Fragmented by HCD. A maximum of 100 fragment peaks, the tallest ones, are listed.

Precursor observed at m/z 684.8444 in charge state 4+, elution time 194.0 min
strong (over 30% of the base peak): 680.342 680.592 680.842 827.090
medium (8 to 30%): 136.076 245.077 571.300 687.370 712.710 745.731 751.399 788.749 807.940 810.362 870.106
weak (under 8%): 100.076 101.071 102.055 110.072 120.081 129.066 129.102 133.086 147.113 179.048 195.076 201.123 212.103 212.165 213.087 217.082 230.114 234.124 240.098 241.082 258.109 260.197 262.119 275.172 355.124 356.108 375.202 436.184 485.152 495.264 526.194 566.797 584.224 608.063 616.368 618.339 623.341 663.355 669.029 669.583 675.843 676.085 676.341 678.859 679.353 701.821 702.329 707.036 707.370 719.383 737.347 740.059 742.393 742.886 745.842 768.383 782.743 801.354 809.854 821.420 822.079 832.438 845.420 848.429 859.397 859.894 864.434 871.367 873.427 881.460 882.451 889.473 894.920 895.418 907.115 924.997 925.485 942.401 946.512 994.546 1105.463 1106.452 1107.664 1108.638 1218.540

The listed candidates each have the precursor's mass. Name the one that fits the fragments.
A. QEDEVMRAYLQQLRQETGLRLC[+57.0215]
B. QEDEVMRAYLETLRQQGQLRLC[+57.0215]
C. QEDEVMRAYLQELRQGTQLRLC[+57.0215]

Answer: A

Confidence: 99%
Matched peaks:
101.07,a1
102.06,Imm-E
136.08,Imm-Y
179.05,y1
217.08,internal-ED-CO
230.11,a2
240.10,b2-H2O
241.08,b2-NH3
245.08,internal-ED
258.11,b2
355.12,b3-H2O
356.11,b3-NH3
436.18,b7-NH3(2+)
485.15,b4-NH3
566.80,y9(2+)
584.22,b5-NH3
618.34,y5
623.34,y10(2+)
669.03,y16(3+)
678.86,y11-NH3(2+)
680.34,prec-H2O(4+)
680.59,prec-NH3(4+)
680.84,prec-NH3(4+) iso1
687.37,y11(2+)
712.71,y17(3+)
719.38,y6
737.35,b12-H2O(2+)
742.39,y12-H2O(2+)
742.89,y12-NH3(2+)
745.73,y18(3+)
751.40,y12(2+)
788.75,y19(3+)
807.94,y13(2+)
827.09,y20(3+)
848.43,y7
870.11,y21(3+)
871.37,b7-NH3
889.47,y14(2+)
925.00,y15(2+)
942.40,b8-NH3
1105.46,b9-NH3
1218.54,b10-NH3